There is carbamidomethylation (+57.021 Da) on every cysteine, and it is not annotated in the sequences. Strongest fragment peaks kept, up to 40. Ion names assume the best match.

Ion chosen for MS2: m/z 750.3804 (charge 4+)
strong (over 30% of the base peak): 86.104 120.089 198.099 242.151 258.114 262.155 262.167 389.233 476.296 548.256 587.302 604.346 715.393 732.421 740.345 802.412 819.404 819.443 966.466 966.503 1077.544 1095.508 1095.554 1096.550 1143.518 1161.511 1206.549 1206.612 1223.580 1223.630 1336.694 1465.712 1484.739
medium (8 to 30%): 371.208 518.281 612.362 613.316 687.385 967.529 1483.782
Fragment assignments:
242.151 → AGL internal
262.155 → y2
476.296 → y4
604.346 → y5
715.393 → y6-NH3
732.421 → y6
802.412 → y7-NH3
819.443 → y7
966.503 → y8
1077.544 → y9-H2O
1095.554 → y9
1143.518 → b12-H2O
1161.511 → b12
1223.580 → y10
1336.694 → y11
1483.782 → y12
Best hit: SSQSWSLAADAGLLQFLQEFSQQTISR
Match probability: 0.90
Mods: none
Elemental formula: C132H204N36O44
Monoisotopic mass: 2997.4832 Da
Error: +3.1 ppm
Matched intensity: 50%

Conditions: The biological material was derived from Homo sapiens. For digestion, trypsin was used. Instrument | TripleTOF 5600.